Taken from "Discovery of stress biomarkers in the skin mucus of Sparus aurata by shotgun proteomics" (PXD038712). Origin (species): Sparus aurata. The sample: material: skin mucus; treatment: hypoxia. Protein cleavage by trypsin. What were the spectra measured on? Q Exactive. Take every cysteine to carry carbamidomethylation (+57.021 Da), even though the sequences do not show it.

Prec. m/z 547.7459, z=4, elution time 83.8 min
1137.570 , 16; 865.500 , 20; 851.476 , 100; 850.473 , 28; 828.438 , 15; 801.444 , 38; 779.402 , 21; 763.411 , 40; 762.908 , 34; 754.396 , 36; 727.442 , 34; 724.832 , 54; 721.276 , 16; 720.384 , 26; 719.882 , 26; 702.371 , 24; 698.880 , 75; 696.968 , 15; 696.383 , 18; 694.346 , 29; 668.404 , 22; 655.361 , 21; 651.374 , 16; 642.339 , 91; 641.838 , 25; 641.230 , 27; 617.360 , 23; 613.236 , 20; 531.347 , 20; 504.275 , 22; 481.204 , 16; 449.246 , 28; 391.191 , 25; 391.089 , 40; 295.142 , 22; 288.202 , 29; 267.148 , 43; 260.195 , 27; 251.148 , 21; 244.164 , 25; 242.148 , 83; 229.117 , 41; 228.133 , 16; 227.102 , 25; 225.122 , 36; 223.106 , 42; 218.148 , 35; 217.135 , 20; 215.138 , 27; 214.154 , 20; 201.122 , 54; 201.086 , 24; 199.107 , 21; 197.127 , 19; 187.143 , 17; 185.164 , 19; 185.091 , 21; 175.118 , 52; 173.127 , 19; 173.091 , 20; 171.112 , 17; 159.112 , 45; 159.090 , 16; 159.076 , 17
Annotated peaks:
  218.148 y2 +AK
  531.347 y5 +SLL
  668.404 y6 +H
  828.438 y7 +C
  724.832 y12++
  696.968 y17+++
  201.122 y2-NH3
  651.374 y6-NH3
Plausible peptides:
* VCDDLHPEACYCHSLLAK (good)
PTMs: only the fixed ones; Calculated mass: 2186.9547 Da; Explained intensity: 12%; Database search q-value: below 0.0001; Protein: Clustered mitochondria protein homolog (si:ch211-166a6.5, A0A671VX12); Observed mass: 2186.954 Da; Stretches of unproven order: C2-H6, P7-Y11, S14-L16, A17-K18